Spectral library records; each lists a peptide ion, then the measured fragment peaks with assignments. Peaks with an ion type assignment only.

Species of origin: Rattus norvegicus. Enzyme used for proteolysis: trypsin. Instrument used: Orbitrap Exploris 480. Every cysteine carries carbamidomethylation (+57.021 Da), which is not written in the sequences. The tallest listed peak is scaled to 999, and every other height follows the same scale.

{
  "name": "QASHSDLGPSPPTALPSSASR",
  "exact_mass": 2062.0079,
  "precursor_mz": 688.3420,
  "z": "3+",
  "peak_list": [[175.12,167,"y1"],[224.10,46,"internal-GPS-H2O"],[242.11,40,"internal-GPS"],[254.11,552,"internal-PSS-H2O"],[268.17,35,"internal-LGP"],[270.15,61,"internal-PTA"],[272.12,537,"internal-PSS"],[278.15,56,"internal-PPT-H2O"],[296.16,46,"internal-PPT"],[367.20,999,"internal-PPTA"],[385.21,848,"internal-LPSS"],[480.28,50,"internal-PPTAL"],[481.72,60,"b10-H2O++"],[507.25,37,"y5"],[604.31,685,"y6"],[608.24,45,"b6-H2O"],[609.23,78,"b6-NH3"],[710.38,74,"y15-H2O++"],[717.39,114,"y7"],[739.34,74,"b7"],[788.43,115,"y8"],[796.36,137,"b8"],[822.41,43,"b17++"],[889.47,135,"y9"],[980.44,164,"b10"],[986.53,570,"y10"],[1083.58,579,"y11"],[1170.62,38,"y12"]]
}
Confidence: 99%

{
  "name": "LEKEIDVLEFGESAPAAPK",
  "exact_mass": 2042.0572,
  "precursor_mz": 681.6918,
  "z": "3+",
  "peak_list": [[120.08,999,"Imm-F"],[129.10,748,"y1-H2O"],[147.11,187,"y1"],[215.14,140,"a2"],[240.13,171,"internal-APA"],[242.15,125,"y5++"],[243.13,163,"b2"],[244.17,441,"y2"],[315.20,92,"y3"],[371.23,60,"b3"],[483.29,423,"y5"],[500.27,88,"b4"],[554.33,103,"y6"],[613.36,96,"b5"],[641.36,261,"y7"],[728.38,133,"b6"],[770.40,129,"y8"],[827.43,585,"y9"],[940.53,91,"b8"],[974.50,203,"y10"],[1069.58,95,"b9"],[1103.54,110,"y11"]]
}
Confidence: 99%